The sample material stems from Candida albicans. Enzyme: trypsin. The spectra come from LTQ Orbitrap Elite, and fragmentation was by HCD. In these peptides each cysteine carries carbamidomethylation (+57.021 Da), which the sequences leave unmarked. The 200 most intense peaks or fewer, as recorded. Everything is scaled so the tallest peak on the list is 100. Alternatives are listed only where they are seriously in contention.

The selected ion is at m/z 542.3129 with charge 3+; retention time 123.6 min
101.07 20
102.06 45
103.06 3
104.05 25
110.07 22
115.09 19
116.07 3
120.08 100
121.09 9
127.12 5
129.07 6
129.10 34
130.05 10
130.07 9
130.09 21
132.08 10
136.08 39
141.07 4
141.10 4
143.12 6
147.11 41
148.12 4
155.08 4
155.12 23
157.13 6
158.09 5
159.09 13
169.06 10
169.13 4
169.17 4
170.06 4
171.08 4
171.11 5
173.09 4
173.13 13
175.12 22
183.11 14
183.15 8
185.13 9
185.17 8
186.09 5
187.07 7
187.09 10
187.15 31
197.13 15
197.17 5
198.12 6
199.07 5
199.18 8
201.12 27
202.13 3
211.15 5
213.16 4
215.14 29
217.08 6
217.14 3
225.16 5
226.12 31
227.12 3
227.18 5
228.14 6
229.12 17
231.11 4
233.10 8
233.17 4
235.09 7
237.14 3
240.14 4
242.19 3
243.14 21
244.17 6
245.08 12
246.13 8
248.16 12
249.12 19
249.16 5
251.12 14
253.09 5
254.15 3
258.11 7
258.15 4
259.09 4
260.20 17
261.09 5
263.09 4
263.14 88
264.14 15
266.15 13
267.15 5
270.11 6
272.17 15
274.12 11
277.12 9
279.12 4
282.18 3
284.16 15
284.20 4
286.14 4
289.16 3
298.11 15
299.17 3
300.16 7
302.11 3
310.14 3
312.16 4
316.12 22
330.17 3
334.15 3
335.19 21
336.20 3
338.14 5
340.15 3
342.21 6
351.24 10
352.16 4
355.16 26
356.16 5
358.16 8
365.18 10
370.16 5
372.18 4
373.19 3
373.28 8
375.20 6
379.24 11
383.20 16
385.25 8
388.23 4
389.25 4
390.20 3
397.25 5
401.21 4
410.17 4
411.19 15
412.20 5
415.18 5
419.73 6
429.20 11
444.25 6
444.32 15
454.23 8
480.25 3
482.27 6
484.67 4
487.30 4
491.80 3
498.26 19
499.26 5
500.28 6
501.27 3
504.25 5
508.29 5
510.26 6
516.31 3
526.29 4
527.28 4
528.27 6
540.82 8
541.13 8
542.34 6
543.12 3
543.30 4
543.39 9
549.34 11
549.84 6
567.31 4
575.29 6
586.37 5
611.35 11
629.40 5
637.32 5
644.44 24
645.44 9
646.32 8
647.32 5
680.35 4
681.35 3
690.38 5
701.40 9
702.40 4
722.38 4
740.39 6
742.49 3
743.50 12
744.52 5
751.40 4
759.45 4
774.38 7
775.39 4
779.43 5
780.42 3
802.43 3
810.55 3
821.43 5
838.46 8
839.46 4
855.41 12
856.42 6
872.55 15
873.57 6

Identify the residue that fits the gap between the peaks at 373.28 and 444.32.
The spacing comes out at 71.04. That corresponds to alanine (A), residue mass 71.04.

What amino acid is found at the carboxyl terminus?
The residue is lysine (K).

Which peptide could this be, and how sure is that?
EGEIVPQEVTVALLK
Match confidence: 0.99

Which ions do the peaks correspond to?
101.07 = Imm-Q; 102.06 = a1; 129.10 = y1-H2O; 130.09 = y1-NH3; 147.11 = y1; 148.12 = y1 iso1; 169.06 = b2-H2O; 187.07 = b2; 187.15 = y3^2; 242.19 = y2-H2O; 260.20 = y2; 284.20 = internal VAL; 298.11 = b3-H2O; 300.16 = internal GEI; 312.16 = internal EVT-H2O; 316.12 = b3; 330.17 = internal EVT; 342.21 = internal EIV; 355.16 = internal PQE; 356.16 = internal PQE iso1; 373.28 = y3; 385.25 = internal TVAL; 401.21 = a4; 411.19 = b4-H2O; 429.20 = b4; 444.32 = y4; 454.23 = internal VPQE; 491.80 = y9-H2O^2; 510.26 = b5-H2O; 528.27 = b5; 549.34 = y10^2; 549.84 = y10^2 iso1; 644.44 = y6; 645.44 = y6 iso1; 743.50 = y7; 872.55 = y8
Likely co-fragmented peptide: IEFVQMVQAAEAER, charge 3, m/z 540.94; its peaks: 175.12 = y1; 243.14 = b2; 375.20 = y3; 390.20 = b3; 646.32 = y6; 774.38 = y7